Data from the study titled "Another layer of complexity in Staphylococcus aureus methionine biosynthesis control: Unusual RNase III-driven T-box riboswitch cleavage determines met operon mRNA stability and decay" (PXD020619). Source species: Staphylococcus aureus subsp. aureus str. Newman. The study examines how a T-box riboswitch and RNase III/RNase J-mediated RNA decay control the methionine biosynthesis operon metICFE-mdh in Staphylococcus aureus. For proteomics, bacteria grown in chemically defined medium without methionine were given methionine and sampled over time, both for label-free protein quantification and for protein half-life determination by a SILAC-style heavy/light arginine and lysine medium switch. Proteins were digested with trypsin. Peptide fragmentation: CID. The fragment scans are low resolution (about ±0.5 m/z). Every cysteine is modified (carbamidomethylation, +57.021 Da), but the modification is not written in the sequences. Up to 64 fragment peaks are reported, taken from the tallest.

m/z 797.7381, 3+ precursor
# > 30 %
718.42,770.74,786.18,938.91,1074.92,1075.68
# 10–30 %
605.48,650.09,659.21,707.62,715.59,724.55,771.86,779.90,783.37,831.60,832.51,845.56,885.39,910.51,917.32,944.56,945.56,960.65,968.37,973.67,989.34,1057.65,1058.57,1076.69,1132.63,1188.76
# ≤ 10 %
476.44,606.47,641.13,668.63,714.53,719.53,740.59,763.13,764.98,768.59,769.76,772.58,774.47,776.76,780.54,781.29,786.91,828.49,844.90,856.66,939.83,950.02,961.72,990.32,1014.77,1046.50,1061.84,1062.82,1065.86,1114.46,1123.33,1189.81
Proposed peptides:
* QDGNTGEM(+15.99)ILKIDELIEEISK (prob. 99%)
PTMs: oxidation on M8; Molecular formula: C101H171N25O39S; Monoisotopic mass: 2390.1887 Da; Backbone bonds with an ion: 12 of 20; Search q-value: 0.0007; Protein: Uncharacterized protein SAV0968 (SAV0968, Q99VC2); Organism: Staphylococcus aureus; Precursor neutral mass: 2390.192 Da
Marked peaks:
476.44  y(4)
605.48  y(5)
718.42  y(6)
831.60  y(7)
960.65  y(8)
1188.76  y(10)
715.59  y(12)²⁺
845.56  y(14)²⁺
938.91  y(16)²⁺
989.34  y(17)²⁺
1046.50  y(18)²⁺
1074.92  y(19)²⁺
1065.86  y(19)-H2O²⁺
944.56  b(9)-H2O
707.62  b(13)-H2O²⁺
828.49  b(15)-H2O²⁺
650.09  b(12)-H2O²⁺ or y(11)-H2O²⁺
659.21  y(11)²⁺ or b(12)²⁺
1057.65  y(9)-H2O or b(10)-H2O
1058.57  b(10)-NH3 or y(9)-NH3
1123.33  b(20)²⁺ or y(20)-H2O²⁺
606.47  y(5) iso1
719.53  y(6) iso1
832.51  y(7) iso1
961.72  y(8) iso1
1189.81  y(10) iso1